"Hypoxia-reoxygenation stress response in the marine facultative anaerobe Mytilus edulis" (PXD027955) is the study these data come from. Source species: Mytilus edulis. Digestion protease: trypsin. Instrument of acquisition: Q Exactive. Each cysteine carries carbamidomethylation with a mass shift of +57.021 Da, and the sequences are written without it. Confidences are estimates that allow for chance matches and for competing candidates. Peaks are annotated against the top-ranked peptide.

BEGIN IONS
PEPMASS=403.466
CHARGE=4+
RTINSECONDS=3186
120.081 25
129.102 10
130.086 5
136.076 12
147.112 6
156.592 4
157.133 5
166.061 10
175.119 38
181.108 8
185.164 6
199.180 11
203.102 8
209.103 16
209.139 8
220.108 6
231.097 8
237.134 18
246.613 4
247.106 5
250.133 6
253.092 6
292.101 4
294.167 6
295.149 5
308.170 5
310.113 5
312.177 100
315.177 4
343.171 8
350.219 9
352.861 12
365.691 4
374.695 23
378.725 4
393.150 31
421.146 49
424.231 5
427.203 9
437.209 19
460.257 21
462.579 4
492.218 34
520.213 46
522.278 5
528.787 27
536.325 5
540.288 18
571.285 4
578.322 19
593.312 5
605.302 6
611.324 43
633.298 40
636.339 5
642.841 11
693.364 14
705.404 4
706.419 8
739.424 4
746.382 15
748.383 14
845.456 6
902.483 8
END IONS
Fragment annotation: y1 175.119 | y2 312.177 | y2++ 156.592 | y3 427.203 | y4 540.288 | y5 611.324 | y6 748.383 | y6++ 374.695 | y6+++ 250.133 | y7++ 424.231 | y2-H2O 294.167 | y2-NH3 295.149 | y4-H2O 522.278 | y5-H2O 593.312 | y6-H2O++ 365.691 | b4-H2O 421.146 | b5-H2O 520.213 | b6-H2O 633.298 | b7-H2O 746.382 | b8-H2O 845.456 | HA-CO internal 181.108 | HA internal 209.103 | HV-CO internal 209.139 | HV internal 237.134 | DH internal 253.092 | VHA internal 308.170 | GDH internal 310.113 | HVL internal 350.219
Putative IDs: {"EGDHVLLVHAIDHR": "confident"}
Calculated mass: 1609.8325 Da
Explained intensity: 58%
Protein: UspA domain-containing protein (MEDL_40570, A0A8S3TEA9)
Location: 36-49
Observed mass: 1609.835 Da
Order taken from the database: E1-L7